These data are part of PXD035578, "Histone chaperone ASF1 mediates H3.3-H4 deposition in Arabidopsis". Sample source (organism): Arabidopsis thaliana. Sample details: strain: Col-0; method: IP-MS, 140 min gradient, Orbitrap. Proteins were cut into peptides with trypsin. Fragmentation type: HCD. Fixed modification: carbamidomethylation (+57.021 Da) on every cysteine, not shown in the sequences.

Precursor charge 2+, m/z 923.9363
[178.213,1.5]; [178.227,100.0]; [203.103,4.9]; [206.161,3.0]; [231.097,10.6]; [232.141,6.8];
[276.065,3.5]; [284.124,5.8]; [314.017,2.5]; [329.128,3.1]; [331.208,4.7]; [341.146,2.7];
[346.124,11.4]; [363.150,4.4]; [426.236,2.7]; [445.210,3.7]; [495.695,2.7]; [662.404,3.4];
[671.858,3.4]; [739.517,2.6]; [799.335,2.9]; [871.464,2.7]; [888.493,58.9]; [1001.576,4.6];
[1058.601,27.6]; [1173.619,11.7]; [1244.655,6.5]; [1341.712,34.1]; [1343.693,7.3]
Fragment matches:
y2 +GR: 232.141
y3 +V: 331.208
y6 +FAL: 662.404
y8 +PE: 888.493
y9 +L: 1001.576
y10 +G: 1058.601
y11 +D: 1173.619
y12 +A: 1244.655
y13 +P: 1341.712
b2 +TE: 231.097
b3 +D: 346.124
y8-NH3: 871.464
a2: 203.103
int. DC: 276.065
int. PAD: 284.124
int. CPA: 329.128
int. PADG: 341.146
int. PEFA: 445.210
Proposed sequence: TEDCPADGLPEFALVGR - secure
Mods: only the fixed ones | Formula: C79H123N21O28S | Theoretical neutral mass: 1845.8567 Da | Explained intensity: 61% | Bonds covered: 11 of 16 | Precursor neutral mass: 1845.858 Da